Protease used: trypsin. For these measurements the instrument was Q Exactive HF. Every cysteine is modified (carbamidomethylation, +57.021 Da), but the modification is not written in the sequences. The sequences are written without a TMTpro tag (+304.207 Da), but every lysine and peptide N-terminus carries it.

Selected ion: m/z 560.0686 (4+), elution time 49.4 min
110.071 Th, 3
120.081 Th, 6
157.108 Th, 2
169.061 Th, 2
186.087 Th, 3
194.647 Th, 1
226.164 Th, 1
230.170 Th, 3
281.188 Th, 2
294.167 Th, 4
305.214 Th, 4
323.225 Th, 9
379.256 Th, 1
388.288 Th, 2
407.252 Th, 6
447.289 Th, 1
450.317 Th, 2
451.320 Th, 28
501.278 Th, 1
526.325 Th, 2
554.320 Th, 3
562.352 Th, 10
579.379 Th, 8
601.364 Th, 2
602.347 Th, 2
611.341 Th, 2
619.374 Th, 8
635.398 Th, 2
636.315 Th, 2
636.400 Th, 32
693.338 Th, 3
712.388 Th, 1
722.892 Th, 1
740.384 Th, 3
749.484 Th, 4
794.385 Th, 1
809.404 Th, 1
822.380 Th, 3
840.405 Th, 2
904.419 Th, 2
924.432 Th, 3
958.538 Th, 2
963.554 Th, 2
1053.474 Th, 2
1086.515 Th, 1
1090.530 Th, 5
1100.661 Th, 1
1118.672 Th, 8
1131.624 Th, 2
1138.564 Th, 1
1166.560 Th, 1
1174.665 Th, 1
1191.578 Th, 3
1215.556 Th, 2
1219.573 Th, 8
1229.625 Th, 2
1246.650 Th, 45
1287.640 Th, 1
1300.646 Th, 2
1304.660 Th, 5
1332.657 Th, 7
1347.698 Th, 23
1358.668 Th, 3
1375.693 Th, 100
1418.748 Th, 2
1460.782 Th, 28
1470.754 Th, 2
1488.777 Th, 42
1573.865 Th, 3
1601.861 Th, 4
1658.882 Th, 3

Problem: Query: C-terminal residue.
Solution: The residue is lysine (K).

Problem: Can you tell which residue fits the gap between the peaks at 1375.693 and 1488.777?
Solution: The spacing comes out at 113.084. That corresponds to leucine or isoleucine (L/I), residue mass 113.084.

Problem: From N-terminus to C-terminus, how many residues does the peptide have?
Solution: Length: 14 residues.

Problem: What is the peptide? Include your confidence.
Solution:
1) RHIFGESDELIGQK, very high, 99%

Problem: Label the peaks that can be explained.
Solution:
110.071,immonium H
120.081,immonium F
186.087,internal GQ
226.164,y1++
305.214,cleaved tag
451.320,y1
562.352,y2-NH3
579.379,y2
619.374,y3-NH3
636.400,y3
749.484,y4
1131.624,b7
1229.625,b8-NH3
1246.650,b8
1347.698,a9
1358.668,b9-NH3
1375.693,b9
1460.782,a10
1470.754,b10-H2O
1488.777,b10
1573.865,a11
1601.861,b11
1658.882,b12

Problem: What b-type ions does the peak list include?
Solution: b7, b8, b9, b10, b11 and b12.

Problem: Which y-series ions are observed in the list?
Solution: y1, y2, y3 and y4.

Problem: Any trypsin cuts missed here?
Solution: 1; cleavage was missed after R1.